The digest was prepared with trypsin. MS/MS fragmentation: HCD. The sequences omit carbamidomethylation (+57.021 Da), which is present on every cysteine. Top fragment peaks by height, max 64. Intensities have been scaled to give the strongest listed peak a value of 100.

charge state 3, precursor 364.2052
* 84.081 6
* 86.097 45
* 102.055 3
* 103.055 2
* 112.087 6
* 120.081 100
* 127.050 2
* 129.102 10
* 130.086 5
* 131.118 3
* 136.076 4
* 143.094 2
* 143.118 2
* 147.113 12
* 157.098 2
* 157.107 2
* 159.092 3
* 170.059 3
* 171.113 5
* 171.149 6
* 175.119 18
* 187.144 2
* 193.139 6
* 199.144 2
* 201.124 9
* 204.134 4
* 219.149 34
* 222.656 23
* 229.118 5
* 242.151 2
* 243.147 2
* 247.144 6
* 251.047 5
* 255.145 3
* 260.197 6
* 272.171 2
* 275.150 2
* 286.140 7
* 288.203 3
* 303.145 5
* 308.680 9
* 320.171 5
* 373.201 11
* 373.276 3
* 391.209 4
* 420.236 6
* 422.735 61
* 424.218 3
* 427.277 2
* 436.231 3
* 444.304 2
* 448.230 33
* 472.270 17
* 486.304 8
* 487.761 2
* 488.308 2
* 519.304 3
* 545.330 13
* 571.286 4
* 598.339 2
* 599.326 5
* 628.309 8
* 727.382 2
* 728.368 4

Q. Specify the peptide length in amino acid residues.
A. 9 amino acid residues.

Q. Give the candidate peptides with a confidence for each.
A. FVVEGDLRR (99%)

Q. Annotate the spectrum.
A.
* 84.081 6 unassigned
* 86.097 45 immonium L/I
* 102.055 3 immonium E
* 103.055 2 unassigned
* 112.087 6 immonium R-NH3
* 120.081 100 immonium F
* 127.050 2 unassigned
* 129.102 10 unassigned
* 130.086 5 unassigned
* 131.118 3 unassigned
* 136.076 4 unassigned
* 143.094 2 unassigned
* 143.118 2 unassigned
* 147.113 12 unassigned
* 157.098 2 unassigned
* 157.107 2 y1-H2O+
* 159.092 3 unassigned
* 170.059 3 unassigned
* 171.113 5 unassigned
* 171.149 6 int VV-CO
* 175.119 18 y1+
* 187.144 2 unassigned
* 193.139 6 unassigned
* 199.144 2 int VV
* 201.124 9 int VE-CO
* 204.134 4 unassigned
* 219.149 34 a2+
* 222.656 23 y3++
* 229.118 5 int VE
* 242.151 2 unassigned
* 243.147 2 unassigned
* 247.144 6 b2+
* 251.047 5 unassigned
* 255.145 3 unassigned
* 260.197 6 unassigned
* 272.171 2 unassigned
* 275.150 2 unassigned
* 286.140 7 int VEG
* 288.203 3 unassigned
* 303.145 5 unassigned
* 308.680 9 y5++
* 320.171 5 unassigned
* 373.201 11 y6++
* 373.276 3 unassigned
* 391.209 4 unassigned
* 420.236 6 unassigned
* 422.735 61 y7++
* 424.218 3 unassigned
* 427.277 2 y3-NH3+
* 436.231 3 unassigned
* 444.304 2 y3+
* 448.230 33 unassigned
* 472.270 17 y8++
* 486.304 8 unassigned
* 487.761 2 unassigned
* 488.308 2 unassigned
* 519.304 3 unassigned
* 545.330 13 unassigned
* 571.286 4 unassigned
* 598.339 2 y5-H2O+
* 599.326 5 y5-NH3+
* 628.309 8 unassigned
* 727.382 2 y6-H2O+
* 728.368 4 y6-NH3+
Likely co-fragmented peptide: RYAGVGDIIK/3 at m/z 364.54, with 147.113: y1+ | 260.197: y2+ | 320.171: b2+ | 391.209: b3+ | 448.230: b4+ | 488.308: y4+ | 545.330: y5+